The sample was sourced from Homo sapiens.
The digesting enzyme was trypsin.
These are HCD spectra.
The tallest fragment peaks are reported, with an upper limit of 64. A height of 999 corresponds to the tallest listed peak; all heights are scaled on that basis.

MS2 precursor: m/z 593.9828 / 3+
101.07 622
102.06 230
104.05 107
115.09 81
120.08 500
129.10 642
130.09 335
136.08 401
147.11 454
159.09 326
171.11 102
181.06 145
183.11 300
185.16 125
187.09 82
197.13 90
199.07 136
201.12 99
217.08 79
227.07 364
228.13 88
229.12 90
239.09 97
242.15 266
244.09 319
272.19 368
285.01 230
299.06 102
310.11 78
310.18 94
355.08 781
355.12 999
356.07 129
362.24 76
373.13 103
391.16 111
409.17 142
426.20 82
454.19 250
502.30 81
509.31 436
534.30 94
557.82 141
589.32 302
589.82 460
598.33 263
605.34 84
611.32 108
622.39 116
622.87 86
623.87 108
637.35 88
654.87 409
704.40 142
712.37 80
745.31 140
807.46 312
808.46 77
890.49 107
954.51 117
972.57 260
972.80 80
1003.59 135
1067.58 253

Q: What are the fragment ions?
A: {"Imm-Q": 101.07, "a(1)": 102.06, "Imm-M": 104.05, "Imm-F": 120.08, "y(1)-H2O": 129.10, "y(1)-NH3": 130.09, "y(1)": 147.11, "a(2)": 217.08, "b(2)-H2O": 227.07, "int(QV)": 228.13, "int(IQ)": 242.15, "int(DQ)": 244.09, "b(3)-H2O": 355.12, "y(3)": 362.24, "b(3)": 373.13, "b(4)-H2O": 454.19, "y(9)-CH4SO++": 502.30, "y(4)": 509.31, "y(9)++": 534.30, "y(10)-H2O++": 589.32, "y(10)-NH3++": 589.82, "y(10)++": 598.33, "y(5)": 622.39, "y(11)-CH4SO++": 622.87, "y(11)++": 654.87, "y(12)++": 704.40, "y(7)": 807.46, "y(8)": 954.51, "y(9)-CH4SO": 1003.59, "y(9)": 1067.58}

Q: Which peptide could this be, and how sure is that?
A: EDQVIQLM(ox)NAIFSKK
How sure: 99%
Next best: none found

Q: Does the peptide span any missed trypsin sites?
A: The sequence shows 1: after K14.

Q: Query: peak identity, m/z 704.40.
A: Identity of m/z 704.40: y(12)++ - the last 12 residues (VIQLMNAIFSKK), charge 2+.

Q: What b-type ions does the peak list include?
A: b3.

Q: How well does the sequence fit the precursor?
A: Theory gives m/z 593.9818; the error is then +1.6 ppm.